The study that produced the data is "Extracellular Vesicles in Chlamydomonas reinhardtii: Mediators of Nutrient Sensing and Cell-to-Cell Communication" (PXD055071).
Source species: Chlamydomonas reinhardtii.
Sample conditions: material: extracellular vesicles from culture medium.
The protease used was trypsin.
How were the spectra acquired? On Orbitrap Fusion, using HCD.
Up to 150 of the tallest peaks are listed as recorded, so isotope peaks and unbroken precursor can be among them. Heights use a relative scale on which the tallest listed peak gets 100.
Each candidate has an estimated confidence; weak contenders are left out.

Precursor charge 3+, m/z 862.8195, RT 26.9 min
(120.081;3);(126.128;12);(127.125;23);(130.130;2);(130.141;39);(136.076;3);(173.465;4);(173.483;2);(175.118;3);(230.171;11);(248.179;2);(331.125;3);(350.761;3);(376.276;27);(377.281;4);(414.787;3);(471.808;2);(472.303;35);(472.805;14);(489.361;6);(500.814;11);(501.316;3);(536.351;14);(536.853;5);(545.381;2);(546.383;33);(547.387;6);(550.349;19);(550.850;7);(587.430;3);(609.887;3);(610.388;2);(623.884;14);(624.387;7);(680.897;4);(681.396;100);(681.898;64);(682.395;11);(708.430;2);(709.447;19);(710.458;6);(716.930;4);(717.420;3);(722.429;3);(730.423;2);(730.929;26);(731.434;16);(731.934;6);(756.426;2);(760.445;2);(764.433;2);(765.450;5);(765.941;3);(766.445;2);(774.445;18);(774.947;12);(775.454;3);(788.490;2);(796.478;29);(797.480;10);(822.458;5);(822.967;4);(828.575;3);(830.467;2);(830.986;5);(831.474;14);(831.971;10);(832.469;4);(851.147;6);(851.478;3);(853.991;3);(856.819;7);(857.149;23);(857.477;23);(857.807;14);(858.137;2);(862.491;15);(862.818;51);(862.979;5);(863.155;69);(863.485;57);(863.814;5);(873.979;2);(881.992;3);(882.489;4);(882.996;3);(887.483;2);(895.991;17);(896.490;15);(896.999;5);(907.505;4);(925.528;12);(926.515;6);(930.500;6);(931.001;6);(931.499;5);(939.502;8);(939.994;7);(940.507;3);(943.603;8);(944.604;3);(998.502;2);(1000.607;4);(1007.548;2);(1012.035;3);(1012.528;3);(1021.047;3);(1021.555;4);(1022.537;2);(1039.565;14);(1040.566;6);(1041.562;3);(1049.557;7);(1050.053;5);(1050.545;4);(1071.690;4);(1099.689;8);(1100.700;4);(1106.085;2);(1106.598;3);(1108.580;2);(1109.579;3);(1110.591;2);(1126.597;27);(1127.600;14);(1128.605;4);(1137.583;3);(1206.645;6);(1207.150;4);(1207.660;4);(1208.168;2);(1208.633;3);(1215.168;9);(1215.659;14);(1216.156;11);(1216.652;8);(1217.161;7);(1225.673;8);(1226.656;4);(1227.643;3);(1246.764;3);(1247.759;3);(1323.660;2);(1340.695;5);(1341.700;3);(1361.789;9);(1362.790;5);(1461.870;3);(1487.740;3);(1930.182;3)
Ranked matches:
1) [+229.1629]-K[+229.1629]IQDGVFDVSNESYGIK[+229.1629], 0.99
Chemical formula: C108[13C]12H191N24[15N]3O35 | Theoretical neutral mass: 2585.4310 Da | Explained intensity: 83% | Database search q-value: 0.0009 | Order not fixed by the main ion series: none
Ion assignments: b8^2+ (681.396), precursor^3+ isotope (863.155), b8^2+ isotope (681.898), precursor^3+ 2nd isotope (863.485), precursor^3+ (862.818), reporter ion (130.141), b4^2+ (472.303), y3 (546.383), y5 (796.478), y8 (1126.597), y1 (376.276), b9^2+ (730.929), precursor-17^3+ isotope (857.477), reporter ion (127.125), precursor-17^3+ (857.149), b6^2+ (550.349), y4 (709.447), b10^2+ (774.445), b12^2+ (895.991), b9^2+ isotope (731.434), b12^2+ isotope (896.490), b4^2+ isotope (472.805), b7^2+ (623.884), y7 (1039.565), y8 isotope (1127.600), b11^2+ (831.474), precursor-17^3+ 2nd isotope (857.807), b10^2+ isotope (774.947), y6 (925.528), reporter ion (126.128), b8^2+ 2nd isotope (682.395), b5^2+ (500.814), tag ion (230.171), b11^2+ isotope (831.971), y5 isotope (797.480), b8 (1361.789), y9 (1225.673), b4 (943.603), b6 (1099.689), b13^2+ (939.502), precursor-18^3+ (856.819), b6^2+ isotope (550.850), b15^2+ (1049.557), b7^2+ isotope (624.387), b13-18^2+ (930.500), y7 isotope (1040.566), y2 (489.361), b13-18^2+ isotope (931.001), y3 isotope (547.387), b9^2+ 2nd isotope (731.934), b10-18^2+ (765.450), b11-18^2+ (822.458), y10 (1340.695), b8 isotope (1362.790), b12^2+ 2nd isotope (896.999), b13-18^2+ 2nd isotope (931.499), precursor^3+ 3rd isotope (863.814), b15^2+ isotope (1050.053), y6-18 (907.505), b11^2+ 2nd isotope (832.469), y7-18 (1021.555), a6 (1071.690), b6 isotope (1100.700), y1 isotope (377.281), y8 2nd isotope (1128.605), b5^2+ isotope (501.316), b7 (1246.764), b1 (587.430), y9-17 (1208.633), b14-18^2+ isotope (1012.528), b10-17^2+ (765.941), b14-18^2+ (1012.035), b3 (828.575), immonium F (120.081), y8-17 (1109.579), y7 2nd isotope (1041.562), immonium Y (136.076), b14^2+ (1021.047), b3^2+ (414.787), b7 isotope (1247.759), b2^2+ (350.761), b4 isotope (944.604), y10 isotope (1341.700), internal SNE (331.125), b10^2+ 2nd isotope (775.454), b12-17^2+ (887.483), y10-17 (1323.660), y8-18 (1108.580), precursor-17^3+ 3rd isotope (858.137), b10-17^2+ isotope (766.445), reporter ion (130.130), y8-17 isotope (1110.591), y7-17 (1022.537), b16^2+ (1106.085)